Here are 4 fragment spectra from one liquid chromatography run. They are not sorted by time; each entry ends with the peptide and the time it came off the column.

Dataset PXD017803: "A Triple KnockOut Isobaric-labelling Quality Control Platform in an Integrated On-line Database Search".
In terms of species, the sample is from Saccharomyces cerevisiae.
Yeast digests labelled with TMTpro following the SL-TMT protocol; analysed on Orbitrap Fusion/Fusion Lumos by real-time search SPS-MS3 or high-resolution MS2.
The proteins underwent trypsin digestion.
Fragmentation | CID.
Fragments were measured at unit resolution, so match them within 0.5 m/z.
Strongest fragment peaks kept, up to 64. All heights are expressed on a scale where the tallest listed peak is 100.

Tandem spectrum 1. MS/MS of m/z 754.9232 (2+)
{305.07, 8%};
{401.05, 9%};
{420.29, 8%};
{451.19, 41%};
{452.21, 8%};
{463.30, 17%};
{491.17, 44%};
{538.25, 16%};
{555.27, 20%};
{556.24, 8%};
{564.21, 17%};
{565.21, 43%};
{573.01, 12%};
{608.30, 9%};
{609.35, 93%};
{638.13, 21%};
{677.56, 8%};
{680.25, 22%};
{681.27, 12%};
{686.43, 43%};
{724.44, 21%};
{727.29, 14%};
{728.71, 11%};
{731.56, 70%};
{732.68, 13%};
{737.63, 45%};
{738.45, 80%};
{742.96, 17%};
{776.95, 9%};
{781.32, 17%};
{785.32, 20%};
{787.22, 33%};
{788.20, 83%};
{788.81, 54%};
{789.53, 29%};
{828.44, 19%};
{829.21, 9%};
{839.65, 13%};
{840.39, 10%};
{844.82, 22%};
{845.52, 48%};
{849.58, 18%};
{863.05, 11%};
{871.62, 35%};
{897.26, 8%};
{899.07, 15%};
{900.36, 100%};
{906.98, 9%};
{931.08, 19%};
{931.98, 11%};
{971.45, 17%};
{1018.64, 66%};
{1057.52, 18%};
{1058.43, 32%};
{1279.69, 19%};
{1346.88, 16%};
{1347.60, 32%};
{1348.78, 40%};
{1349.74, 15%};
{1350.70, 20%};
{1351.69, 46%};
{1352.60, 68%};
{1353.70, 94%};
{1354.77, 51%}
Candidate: [+304.2054]-WFFDASK[+304.2054] (high, 99%)
Identified fragments:
{305.07, 8%} ?;
{401.05, 9%} ?;
{420.29, 8%} ?;
{451.19, 41%} y1;
{452.21, 8%} y1 13C;
{463.30, 17%} a1;
{491.17, 44%} b1;
{538.25, 16%} y2;
{555.27, 20%} ?;
{556.24, 8%} ?;
{564.21, 17%} ?;
{565.21, 43%} ?;
{573.01, 12%} ?;
{608.30, 9%} ?;
{609.35, 93%} y3;
{638.13, 21%} b2;
{677.56, 8%} ?;
{680.25, 22%} ?;
{681.27, 12%} ?;
{686.43, 43%} ?;
{724.44, 21%} y4;
{727.29, 14%} ?;
{728.71, 11%} ?;
{731.56, 70%} ?;
{732.68, 13%} ?;
{737.63, 45%} ?;
{738.45, 80%} ?;
{742.96, 17%} ?;
{776.95, 9%} ?;
{781.32, 17%} ?;
{785.32, 20%} b3;
{787.22, 33%} ?;
{788.20, 83%} ?;
{788.81, 54%} ?;
{789.53, 29%} ?;
{828.44, 19%} ?;
{829.21, 9%} ?;
{839.65, 13%} ?;
{840.39, 10%} ?;
{844.82, 22%} ?;
{845.52, 48%} ?;
{849.58, 18%} ?;
{863.05, 11%} ?;
{871.62, 35%} ?;
{897.26, 8%} ?;
{899.07, 15%} ?;
{900.36, 100%} b4;
{906.98, 9%} ?;
{931.08, 19%} ?;
{931.98, 11%} ?;
{971.45, 17%} b5;
{1018.64, 66%} y6;
{1057.52, 18%} ?;
{1058.43, 32%} b6;
{1279.69, 19%} ?;
{1346.88, 16%} ?;
{1347.60, 32%} ?;
{1348.78, 40%} ?;
{1349.74, 15%} ?;
{1350.70, 20%} ?;
{1351.69, 46%} ?;
{1352.60, 68%} ?;
{1353.70, 94%} ?;
{1354.77, 51%} ?
Elution time: 32.6 minutes

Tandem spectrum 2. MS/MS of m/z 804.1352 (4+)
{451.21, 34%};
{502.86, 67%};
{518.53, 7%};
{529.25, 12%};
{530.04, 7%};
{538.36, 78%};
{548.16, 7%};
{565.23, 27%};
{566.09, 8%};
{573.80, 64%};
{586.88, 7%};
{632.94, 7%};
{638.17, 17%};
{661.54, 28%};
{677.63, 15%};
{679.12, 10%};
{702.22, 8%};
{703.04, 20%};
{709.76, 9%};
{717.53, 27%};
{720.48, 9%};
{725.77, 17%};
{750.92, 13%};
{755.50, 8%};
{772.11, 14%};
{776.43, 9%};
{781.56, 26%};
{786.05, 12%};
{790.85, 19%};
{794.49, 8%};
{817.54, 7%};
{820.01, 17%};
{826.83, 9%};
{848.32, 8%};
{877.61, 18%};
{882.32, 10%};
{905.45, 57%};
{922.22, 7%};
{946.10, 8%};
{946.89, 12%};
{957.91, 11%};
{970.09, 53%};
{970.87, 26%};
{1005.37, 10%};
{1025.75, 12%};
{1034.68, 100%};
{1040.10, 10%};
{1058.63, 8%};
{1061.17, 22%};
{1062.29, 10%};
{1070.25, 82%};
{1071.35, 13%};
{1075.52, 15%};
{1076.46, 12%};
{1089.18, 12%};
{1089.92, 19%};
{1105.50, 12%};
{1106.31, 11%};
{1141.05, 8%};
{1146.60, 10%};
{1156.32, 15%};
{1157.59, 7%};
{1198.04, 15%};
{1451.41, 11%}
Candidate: [+304.2054]-AAEGSVNAAAEEDDEEGEVDAGDLNK[+304.2054] (high, 99%)
Identified fragments:
{451.21, 34%} y1;
{502.86, 67%} b8^2;
{518.53, 7%} ?;
{529.25, 12%} ?;
{530.04, 7%} ?;
{538.36, 78%} b9^2;
{548.16, 7%} ?;
{565.23, 27%} y2;
{566.09, 8%} y2 13C;
{573.80, 64%} b10^2;
{586.88, 7%} ?;
{632.94, 7%} y9^2;
{638.17, 17%} ?;
{661.54, 28%} y10^2 or y3-NH3;
{677.63, 15%} ?;
{679.12, 10%} ?;
{702.22, 8%} b5-H2O;
{703.04, 20%} ?;
{709.76, 9%} ?;
{717.53, 27%} ?;
{720.48, 9%} b5;
{725.77, 17%} y11^2;
{750.92, 13%} ?;
{755.50, 8%} ?;
{772.11, 14%} ?;
{776.43, 9%} y4-NH3;
{781.56, 26%} ?;
{786.05, 12%} ?;
{790.85, 19%} ?;
{794.49, 8%} ?;
{817.54, 7%} ?;
{820.01, 17%} ?;
{826.83, 9%} ?;
{848.32, 8%} y13^2;
{877.61, 18%} ?;
{882.32, 10%} b15^2;
{905.45, 57%} y14^2;
{922.22, 7%} ?;
{946.10, 8%} ?;
{946.89, 12%} b16^2;
{957.91, 11%} ?;
{970.09, 53%} y15^2;
{970.87, 26%} ?;
{1005.37, 10%} ?;
{1025.75, 12%} ?;
{1034.68, 100%} y16^2;
{1040.10, 10%} b18^2;
{1058.63, 8%} ?;
{1061.17, 22%} ?;
{1062.29, 10%} ?;
{1070.25, 82%} y17^2;
{1071.35, 13%} ?;
{1075.52, 15%} b9;
{1076.46, 12%} b9 13C;
{1089.18, 12%} ?;
{1089.92, 19%} b19^2;
{1105.50, 12%} y18^2;
{1106.31, 11%} ?;
{1141.05, 8%} y19^2;
{1146.60, 10%} b10;
{1156.32, 15%} ?;
{1157.59, 7%} ?;
{1198.04, 15%} y20^2;
{1451.41, 11%} ?
Elution time: 15.6 minutes

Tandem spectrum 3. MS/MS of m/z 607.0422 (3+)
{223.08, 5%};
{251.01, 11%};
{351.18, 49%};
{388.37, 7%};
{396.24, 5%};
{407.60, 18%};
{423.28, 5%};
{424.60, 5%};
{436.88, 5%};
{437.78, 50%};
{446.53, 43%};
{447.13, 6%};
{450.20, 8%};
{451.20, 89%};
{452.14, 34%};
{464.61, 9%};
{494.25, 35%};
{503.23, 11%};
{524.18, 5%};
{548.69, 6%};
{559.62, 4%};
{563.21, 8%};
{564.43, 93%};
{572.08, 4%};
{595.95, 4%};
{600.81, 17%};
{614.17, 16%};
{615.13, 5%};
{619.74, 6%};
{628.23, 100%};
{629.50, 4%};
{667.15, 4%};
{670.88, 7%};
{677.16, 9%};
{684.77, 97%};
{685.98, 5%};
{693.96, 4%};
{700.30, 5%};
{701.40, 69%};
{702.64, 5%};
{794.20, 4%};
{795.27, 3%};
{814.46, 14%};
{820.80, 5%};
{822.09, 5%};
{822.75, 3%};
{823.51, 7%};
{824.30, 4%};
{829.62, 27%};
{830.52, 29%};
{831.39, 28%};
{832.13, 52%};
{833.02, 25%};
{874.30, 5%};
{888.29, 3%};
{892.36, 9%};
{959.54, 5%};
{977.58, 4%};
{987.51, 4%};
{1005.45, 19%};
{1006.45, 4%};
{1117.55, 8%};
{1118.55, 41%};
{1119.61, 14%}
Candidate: [+304.2054]-FPQNTLLHLK[+304.2054] (high, 99%)
Identified fragments:
{223.08, 5%} ?;
{251.01, 11%} ?;
{351.18, 49%} y3^2;
{388.37, 7%} ?;
{396.24, 5%} ?;
{407.60, 18%} y4^2;
{423.28, 5%} ?;
{424.60, 5%} ?;
{436.88, 5%} ?;
{437.78, 50%} b5-H2O^2;
{446.53, 43%} b5^2;
{447.13, 6%} ?;
{450.20, 8%} ?;
{451.20, 89%} y1;
{452.14, 34%} ?;
{464.61, 9%} y5^2;
{494.25, 35%} b6-H2O^2;
{503.23, 11%} b6^2;
{524.18, 5%} ?;
{548.69, 6%} ?;
{559.62, 4%} ?;
{563.21, 8%} y7-NH3^2 or y7-H2O^2;
{564.43, 93%} y2;
{572.08, 4%} ?;
{595.95, 4%} ?;
{600.81, 17%} ?;
{614.17, 16%} ?;
{615.13, 5%} ?;
{619.74, 6%} ?;
{628.23, 100%} b8^2;
{629.50, 4%} ?;
{667.15, 4%} ?;
{670.88, 7%} ?;
{677.16, 9%} b3;
{684.77, 97%} b9^2 or y9^2;
{685.98, 5%} ?;
{693.96, 4%} ?;
{700.30, 5%} ?;
{701.40, 69%} y3;
{702.64, 5%} ?;
{794.20, 4%} ?;
{795.27, 3%} ?;
{814.46, 14%} y4;
{820.80, 5%} ?;
{822.09, 5%} ?;
{822.75, 3%} ?;
{823.51, 7%} ?;
{824.30, 4%} ?;
{829.62, 27%} ?;
{830.52, 29%} ?;
{831.39, 28%} ?;
{832.13, 52%} ?;
{833.02, 25%} ?;
{874.30, 5%} ?;
{888.29, 3%} ?;
{892.36, 9%} b5;
{959.54, 5%} ?;
{977.58, 4%} ?;
{987.51, 4%} b6-H2O;
{1005.45, 19%} b6;
{1006.45, 4%} b6 13C;
{1117.55, 8%} ?;
{1118.55, 41%} b7;
{1119.61, 14%} b7 13C
Elution time: 28.6 minutes

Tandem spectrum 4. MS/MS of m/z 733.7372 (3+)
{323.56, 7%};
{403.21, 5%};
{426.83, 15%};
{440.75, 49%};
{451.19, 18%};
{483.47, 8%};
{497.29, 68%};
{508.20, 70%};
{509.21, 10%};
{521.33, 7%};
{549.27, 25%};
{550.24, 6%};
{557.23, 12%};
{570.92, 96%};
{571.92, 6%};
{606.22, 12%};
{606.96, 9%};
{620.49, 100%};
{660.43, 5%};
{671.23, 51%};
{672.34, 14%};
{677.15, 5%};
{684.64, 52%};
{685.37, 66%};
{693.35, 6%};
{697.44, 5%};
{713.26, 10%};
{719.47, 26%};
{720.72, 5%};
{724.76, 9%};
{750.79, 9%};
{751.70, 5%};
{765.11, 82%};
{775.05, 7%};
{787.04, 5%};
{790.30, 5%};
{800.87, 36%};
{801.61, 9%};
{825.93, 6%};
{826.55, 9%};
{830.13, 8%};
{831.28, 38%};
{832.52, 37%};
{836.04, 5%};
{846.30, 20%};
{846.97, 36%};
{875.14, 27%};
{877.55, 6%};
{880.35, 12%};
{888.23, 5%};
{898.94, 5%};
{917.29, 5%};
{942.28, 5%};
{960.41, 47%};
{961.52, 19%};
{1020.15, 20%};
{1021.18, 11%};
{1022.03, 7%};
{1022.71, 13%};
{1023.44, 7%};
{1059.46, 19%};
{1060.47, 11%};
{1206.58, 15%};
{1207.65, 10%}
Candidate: [+304.2054]-PFPPHLFVEC[+57.0215]YGK[+304.2054] (high, 99%)
Identified fragments:
{323.56, 7%} ?;
{403.21, 5%} ?;
{426.83, 15%} ?;
{440.75, 49%} b5^2;
{451.19, 18%} y1;
{483.47, 8%} ?;
{497.29, 68%} b6^2;
{508.20, 70%} y2;
{509.21, 10%} y2 13C;
{521.33, 7%} ?;
{549.27, 25%} b2;
{550.24, 6%} b2 13C;
{557.23, 12%} ?;
{570.92, 96%} b7^2;
{571.92, 6%} ?;
{606.22, 12%} ?;
{606.96, 9%} ?;
{620.49, 100%} b8^2;
{660.43, 5%} y8^2;
{671.23, 51%} y3;
{672.34, 14%} y3 13C;
{677.15, 5%} ?;
{684.64, 52%} ?;
{685.37, 66%} b9^2;
{693.35, 6%} ?;
{697.44, 5%} ?;
{713.26, 10%} ?;
{719.47, 26%} ?;
{720.72, 5%} ?;
{724.76, 9%} ?;
{750.79, 9%} ?;
{751.70, 5%} ?;
{765.11, 82%} b10^2;
{775.05, 7%} ?;
{787.04, 5%} ?;
{790.30, 5%} ?;
{800.87, 36%} ?;
{801.61, 9%} ?;
{825.93, 6%} y11^2;
{826.55, 9%} ?;
{830.13, 8%} ?;
{831.28, 38%} y4;
{832.52, 37%} ?;
{836.04, 5%} ?;
{846.30, 20%} b11^2;
{846.97, 36%} ?;
{875.14, 27%} b12^2;
{877.55, 6%} ?;
{880.35, 12%} b5;
{888.23, 5%} ?;
{898.94, 5%} ?;
{917.29, 5%} ?;
{942.28, 5%} y5-H2O;
{960.41, 47%} y5;
{961.52, 19%} y5 13C;
{1020.15, 20%} ?;
{1021.18, 11%} ?;
{1022.03, 7%} ?;
{1022.71, 13%} ?;
{1023.44, 7%} ?;
{1059.46, 19%} y6;
{1060.47, 11%} y6 13C;
{1206.58, 15%} y7;
{1207.65, 10%} y7 13C
Elution time: 32.7 minutes